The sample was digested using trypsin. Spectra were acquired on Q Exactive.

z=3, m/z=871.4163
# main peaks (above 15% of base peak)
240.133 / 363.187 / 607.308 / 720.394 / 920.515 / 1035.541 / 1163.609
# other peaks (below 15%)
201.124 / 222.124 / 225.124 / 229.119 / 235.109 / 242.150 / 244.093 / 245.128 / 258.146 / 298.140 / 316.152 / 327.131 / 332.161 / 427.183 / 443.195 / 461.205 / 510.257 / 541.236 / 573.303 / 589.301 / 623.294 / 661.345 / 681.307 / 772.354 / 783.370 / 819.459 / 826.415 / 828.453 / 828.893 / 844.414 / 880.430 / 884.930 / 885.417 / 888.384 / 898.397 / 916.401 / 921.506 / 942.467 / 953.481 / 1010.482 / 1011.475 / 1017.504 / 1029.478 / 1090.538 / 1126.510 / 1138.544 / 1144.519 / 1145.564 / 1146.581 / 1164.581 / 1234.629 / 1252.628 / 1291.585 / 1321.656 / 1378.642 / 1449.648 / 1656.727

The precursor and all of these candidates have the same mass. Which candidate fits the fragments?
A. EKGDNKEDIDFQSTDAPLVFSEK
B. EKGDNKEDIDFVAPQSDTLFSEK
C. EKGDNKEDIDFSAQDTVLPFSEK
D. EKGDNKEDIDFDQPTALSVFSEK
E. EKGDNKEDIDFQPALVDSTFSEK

Final answer: C, EKGDNKEDIDFSAQDTVLPFSEK. In terms of matched b and y ions, the counts are 10 for A, 9 for B, 17 for C, 9 for D and 9 for E.

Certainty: very strong, 99%
Peak assignments: y5 = 607.308 | y6 = 720.394 | y9 = 1035.541 | b2-H2O = 240.133 | y8 = 920.515 | y3 = 363.187 | y10 = 1163.609 | y10-NH3 = 1146.581 | y10-H2O^2+ = 573.303 | y7 = 819.459 | internal QD = 244.093 | y11 = 1234.629 | internal FS = 235.109 | b10 = 1144.519 | internal TV = 201.124 | internal PFSE = 461.205 | y12 = 1321.656 | b2 = 258.146 | b7-H2O = 783.370 | internal DI = 229.119 | internal PFS = 332.161 | b8 = 916.401 | internal PF = 245.128 | y10-H2O = 1145.564 | y5-H2O = 589.301 | b9 = 1029.478 | b10-H2O = 1126.510 | b8-H2O = 898.397 | b9-H2O = 1011.475 | y4 = 510.257 | b12-NH3^2+ = 681.307 | internal DTV = 316.152 | b13 = 1449.648 | b16-H2O^2+ = 888.384 | y12^2+ = 661.345 | b11 = 1291.585 | b3-NH3 = 298.140